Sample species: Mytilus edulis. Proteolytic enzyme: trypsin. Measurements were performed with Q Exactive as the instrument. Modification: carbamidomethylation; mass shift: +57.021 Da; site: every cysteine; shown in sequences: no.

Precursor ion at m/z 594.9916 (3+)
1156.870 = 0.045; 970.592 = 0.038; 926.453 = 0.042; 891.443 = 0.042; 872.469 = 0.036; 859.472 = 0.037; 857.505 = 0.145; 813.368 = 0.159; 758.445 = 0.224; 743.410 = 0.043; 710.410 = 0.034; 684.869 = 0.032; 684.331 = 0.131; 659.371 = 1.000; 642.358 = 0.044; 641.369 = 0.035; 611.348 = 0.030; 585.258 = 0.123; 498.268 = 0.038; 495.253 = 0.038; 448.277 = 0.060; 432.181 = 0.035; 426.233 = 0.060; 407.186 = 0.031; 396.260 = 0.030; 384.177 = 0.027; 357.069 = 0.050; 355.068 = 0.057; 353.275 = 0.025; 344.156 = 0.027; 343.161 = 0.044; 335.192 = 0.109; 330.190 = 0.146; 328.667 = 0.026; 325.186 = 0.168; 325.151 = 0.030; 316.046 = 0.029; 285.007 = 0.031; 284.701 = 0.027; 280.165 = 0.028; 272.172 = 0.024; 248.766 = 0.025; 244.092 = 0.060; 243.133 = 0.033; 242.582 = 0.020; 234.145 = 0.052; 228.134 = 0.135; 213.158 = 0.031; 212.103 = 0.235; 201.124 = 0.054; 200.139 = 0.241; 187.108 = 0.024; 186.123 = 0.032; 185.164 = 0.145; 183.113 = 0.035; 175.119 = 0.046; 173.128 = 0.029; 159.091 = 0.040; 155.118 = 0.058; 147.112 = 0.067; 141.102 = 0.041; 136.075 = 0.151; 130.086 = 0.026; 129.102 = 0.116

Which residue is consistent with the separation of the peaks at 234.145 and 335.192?
The difference is 101.047, which corresponds to threonine (T), residue mass 101.048.

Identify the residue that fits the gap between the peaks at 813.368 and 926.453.
The gap comes to 113.085. The residue that fits is leucine or isoleucine (L/I), residue mass 113.084.

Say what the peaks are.
147.112  y1 +K
234.145  y2 +S
335.192  y3 +T
448.277  y4 +L
659.371  y6 +PN
330.190  y6^2
758.445  y7 +V
857.505  y8 +V
970.592  y9 +L
228.134  b2 +NI
343.161  b3 +D
585.258  b5 +QN
684.331  b6 +V
813.368  b7 +E
926.453  b8 +L
129.102  y1-H2O
130.086  y1-NH3
325.151  b3-H2O
200.139  a2
185.164  LV-CO internal
212.103  PN internal
213.158  LV internal
243.133  EL internal
244.092  DQ internal
325.186  PNL internal
426.233  PNLT internal

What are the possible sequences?
#1 NIDQNVELVVPNLTSK (0.99)

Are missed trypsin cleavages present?
There are none.